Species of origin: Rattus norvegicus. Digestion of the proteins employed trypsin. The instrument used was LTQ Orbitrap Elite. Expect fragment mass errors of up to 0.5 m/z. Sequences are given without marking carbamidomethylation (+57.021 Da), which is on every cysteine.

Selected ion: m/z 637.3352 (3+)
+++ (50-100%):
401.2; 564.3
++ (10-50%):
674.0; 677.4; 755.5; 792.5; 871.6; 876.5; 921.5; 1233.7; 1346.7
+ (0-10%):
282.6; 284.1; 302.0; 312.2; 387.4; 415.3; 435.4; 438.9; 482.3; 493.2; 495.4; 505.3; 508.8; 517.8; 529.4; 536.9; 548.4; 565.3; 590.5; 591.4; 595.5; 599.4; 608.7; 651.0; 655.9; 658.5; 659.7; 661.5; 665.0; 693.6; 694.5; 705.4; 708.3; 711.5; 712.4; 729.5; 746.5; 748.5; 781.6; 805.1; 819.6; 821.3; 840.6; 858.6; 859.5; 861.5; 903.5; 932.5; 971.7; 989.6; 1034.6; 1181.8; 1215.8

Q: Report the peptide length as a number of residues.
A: A total of 16 residues.

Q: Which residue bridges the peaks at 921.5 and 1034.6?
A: Difference 113.1, in line with leucine or isoleucine (L/I) (residue mass 113.1).

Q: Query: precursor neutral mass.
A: From (m/z − 1.00728) × 3 we get 1908.984 Da.

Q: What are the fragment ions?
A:
401.2  y3
564.3  y4
677.4  y5
792.5  y6
921.5  y7
1034.6  y8
517.8  y8^2
1181.8  y9
591.4  y9^2
748.5  y12^2
805.1  y13^2
861.5  y14^2
415.3  b4
529.4  b5
729.5  b7
876.5  b8
438.9  b8^2
989.6  b9
495.4  b9^2
1233.7  b11
1346.7  b12
674.0  b12^2
755.5  b13^2
711.5  b7-H2O
565.3  y4 13C

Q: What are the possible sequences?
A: {"STLINSLFLT(+27.99)DLYPER": "strong, 90%"}

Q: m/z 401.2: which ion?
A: The identity of the m/z 401.2 peak is y3: the last 3 residues (PER), charge 1+.

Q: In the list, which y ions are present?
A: y3, y4, y5, y6, y7, y8, y9, y12, y13 and y14.

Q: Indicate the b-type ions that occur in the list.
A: b4, b5, b7, b8, b9, b11, b12 and b13.